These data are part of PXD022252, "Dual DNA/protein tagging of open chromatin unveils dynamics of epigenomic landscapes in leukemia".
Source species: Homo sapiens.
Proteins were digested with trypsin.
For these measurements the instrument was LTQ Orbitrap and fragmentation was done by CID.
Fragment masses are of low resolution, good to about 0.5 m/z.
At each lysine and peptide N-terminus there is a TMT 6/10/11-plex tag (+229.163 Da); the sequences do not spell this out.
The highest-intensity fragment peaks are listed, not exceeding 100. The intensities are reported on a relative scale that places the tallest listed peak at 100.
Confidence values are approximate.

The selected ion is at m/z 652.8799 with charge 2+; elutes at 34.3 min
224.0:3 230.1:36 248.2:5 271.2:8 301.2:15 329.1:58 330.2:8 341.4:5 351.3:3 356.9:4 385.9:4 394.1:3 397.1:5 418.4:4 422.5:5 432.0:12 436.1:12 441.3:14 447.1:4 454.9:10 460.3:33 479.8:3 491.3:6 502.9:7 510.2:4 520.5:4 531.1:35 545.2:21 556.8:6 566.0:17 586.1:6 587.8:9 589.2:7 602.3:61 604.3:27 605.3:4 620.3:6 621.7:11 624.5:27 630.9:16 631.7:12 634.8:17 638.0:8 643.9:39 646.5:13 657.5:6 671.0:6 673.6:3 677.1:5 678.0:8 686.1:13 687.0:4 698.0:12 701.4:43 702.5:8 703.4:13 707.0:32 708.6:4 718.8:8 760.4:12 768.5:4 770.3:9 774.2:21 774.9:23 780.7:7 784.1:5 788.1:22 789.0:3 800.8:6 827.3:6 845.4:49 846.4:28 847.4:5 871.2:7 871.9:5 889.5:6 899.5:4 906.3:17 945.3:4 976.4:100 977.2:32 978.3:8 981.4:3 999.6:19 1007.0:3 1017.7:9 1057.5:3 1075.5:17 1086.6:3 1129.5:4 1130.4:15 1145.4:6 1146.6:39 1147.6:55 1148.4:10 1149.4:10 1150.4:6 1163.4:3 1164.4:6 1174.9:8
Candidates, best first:
  VMAAVSTQLR [confident, 99%]
Mods: only the fixed ones; Elemental formula: C53[13C]4H102N15[15N]O16S; Theoretical neutral mass: 1303.7485 Da; Matched intensity: 41%; Backbone bonds with an ion: 7 of 9; Protein's organism: Homo sapiens; Residues the ladder does not order: S6-T7, Q8-L9
Marked peaks:
  301.2 a1
  329.1 b1
  460.3 b2
  531.1 b3
  602.3 b4
  604.3 y5
  605.3 y5 13C
  643.9 p-H2O++
  701.4 b5
  702.5 b5 13C
  703.4 y6
  760.4 a6
  770.3 b6-H2O
  774.2 y7
  845.4 y8
  846.4 y8 13C
  889.5 b7
  976.4 y9
  1130.4 b9